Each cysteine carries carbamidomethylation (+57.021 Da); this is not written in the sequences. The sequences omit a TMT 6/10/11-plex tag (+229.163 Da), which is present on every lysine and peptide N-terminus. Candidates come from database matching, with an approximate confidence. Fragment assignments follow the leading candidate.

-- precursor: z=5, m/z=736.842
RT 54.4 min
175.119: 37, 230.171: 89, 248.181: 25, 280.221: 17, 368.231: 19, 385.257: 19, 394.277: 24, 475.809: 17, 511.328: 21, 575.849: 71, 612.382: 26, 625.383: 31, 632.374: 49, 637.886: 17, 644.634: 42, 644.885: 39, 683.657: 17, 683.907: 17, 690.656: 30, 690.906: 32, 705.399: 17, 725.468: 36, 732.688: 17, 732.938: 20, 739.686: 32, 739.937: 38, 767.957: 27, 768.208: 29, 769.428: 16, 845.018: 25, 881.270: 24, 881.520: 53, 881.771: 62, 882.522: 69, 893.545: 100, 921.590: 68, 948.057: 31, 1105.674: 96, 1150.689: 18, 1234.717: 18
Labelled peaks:
ion	m/z
y1+	175.12
tag ion	230.17
y3-NH3+	368.23
y3+	385.26
b3++	394.28
b4++	475.81
b5++	511.33
b6++	575.85
y5+	612.38
b7++	625.38
b10+++	632.37
b8++	705.40
y6+	725.47
b9++	769.43
y13++	845.02
y14++	893.55
y8+	921.59
b10++	948.06
y10+	1105.67
b6+	1150.69
y11+	1234.72
Ranked matches:
1. KLSYAEVCQKPPKEPSPVLVQPLR 0.99
Bonds covered: 16 of 23; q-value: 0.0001; Protein: La-related protein 4 isoform X2 (Larp4, A0A9J7JC52); Location: 614-637; Measured neutral mass: 3679.174 Da; Residues whose order the peaks leave open: K1-S3, P12-K13, P15-S16, P17-V18, V20-Q21, P22-L23

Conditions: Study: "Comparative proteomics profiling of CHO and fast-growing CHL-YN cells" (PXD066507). This one is from Cricetulus griseus. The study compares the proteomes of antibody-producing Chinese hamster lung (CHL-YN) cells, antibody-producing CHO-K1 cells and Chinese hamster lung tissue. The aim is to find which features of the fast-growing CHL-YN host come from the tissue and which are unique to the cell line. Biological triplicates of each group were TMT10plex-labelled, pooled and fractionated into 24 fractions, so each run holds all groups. The sample: tmt channels: CHO-K1-IgG cells, CHL-YN-IgG cells, lung tissue (triplicates); fraction: 24. Digested with trypsin. The spectra come from Orbitrap Fusion Lumos, and fragmentation was by HCD.